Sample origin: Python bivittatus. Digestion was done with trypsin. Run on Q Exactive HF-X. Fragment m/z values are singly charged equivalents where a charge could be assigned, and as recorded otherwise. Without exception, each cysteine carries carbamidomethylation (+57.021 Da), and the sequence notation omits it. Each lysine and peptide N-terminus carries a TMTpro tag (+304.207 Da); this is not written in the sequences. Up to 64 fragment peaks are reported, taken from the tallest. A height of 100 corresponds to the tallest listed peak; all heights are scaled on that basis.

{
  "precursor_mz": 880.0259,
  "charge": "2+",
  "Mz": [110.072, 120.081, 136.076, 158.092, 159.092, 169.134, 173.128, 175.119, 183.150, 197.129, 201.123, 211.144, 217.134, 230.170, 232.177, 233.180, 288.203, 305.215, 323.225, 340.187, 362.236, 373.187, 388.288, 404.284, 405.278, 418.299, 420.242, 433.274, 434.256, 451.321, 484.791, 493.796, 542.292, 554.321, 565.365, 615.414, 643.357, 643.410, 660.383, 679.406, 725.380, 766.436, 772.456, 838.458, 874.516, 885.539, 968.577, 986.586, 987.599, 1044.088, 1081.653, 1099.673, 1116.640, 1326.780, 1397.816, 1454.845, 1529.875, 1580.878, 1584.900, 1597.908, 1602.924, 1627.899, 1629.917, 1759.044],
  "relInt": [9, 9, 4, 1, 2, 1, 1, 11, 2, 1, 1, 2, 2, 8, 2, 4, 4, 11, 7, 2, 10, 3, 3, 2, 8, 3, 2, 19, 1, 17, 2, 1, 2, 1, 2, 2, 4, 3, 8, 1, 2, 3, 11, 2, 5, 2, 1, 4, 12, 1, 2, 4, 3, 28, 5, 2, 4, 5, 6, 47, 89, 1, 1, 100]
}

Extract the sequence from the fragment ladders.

The precursor is at m/z 880.0259, its charge is 2+, and its neutral mass is 1758.037 Da.

The y ions, taken from the C-terminus, build up from water plus a proton (19.018):
y1 175.119: +156.101 = R
y2 288.203: +113.084 = L/I
y 660.383: +372.180 = a gap of unknown composition
y 874.516: +214.133 = a gap, perhaps L/I + T
y 987.599: +113.083 = L/I
y 1116.640: +129.041 = E
y 1326.780: +210.140 = a gap, perhaps L/I + P
y 1397.816: +71.036 = A
Last y -> MH+ (whole peptide): 361.23 = G with the terminal +304.21

b-ion series, N-terminus onward, starting at 1.007 (a proton):
b1 362.236: +361.229 = G with the terminal +304.21
b2 433.274: +71.038 = A
b4 643.410: +210.136 = a gap, perhaps L/I + P
b5 772.456: +129.046 = E
b6 885.539: +113.083 = L/I
b7 986.586: +101.047 = T
b8 1099.673: +113.087 = L/I

Reading, N- to C-terminus: GA<210.136>ELTL<372.180>LR (unresolved stretches are given as masses). L is written for L/I.

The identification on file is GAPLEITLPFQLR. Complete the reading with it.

- PL: calculated 210.137, observed 210.136
- PFQ: calculated 372.180, observed 372.180
Calculated mass 1758.036 Da; observed 1758.037 Da.

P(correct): 99%
Peaks accounted for: y1+ = 175.119, y2+ = 288.203, y5+ = 660.383, y7+ = 874.516, y8+ = 987.599, y9+ = 1116.640, y11+ = 1326.780, y12+ = 1397.816, b1+ = 362.236, b2+ = 433.274, b4+ = 643.410, b5+ = 772.456, b6+ = 885.539, b7+ = 986.586, b8+ = 1099.673, y1-NH3+ = 158.092, y5-NH3+ = 643.357, b7-H2O+ = 968.577, b8-H2O+ = 1081.653, a2+ = 405.278, a4+ = 615.414, parent+ = 1759.044, int(PLE) = 340.187, int(PFQ) = 373.187, int(PLEIT) = 554.321, immonium F = 120.081, cleaved tag = 305.215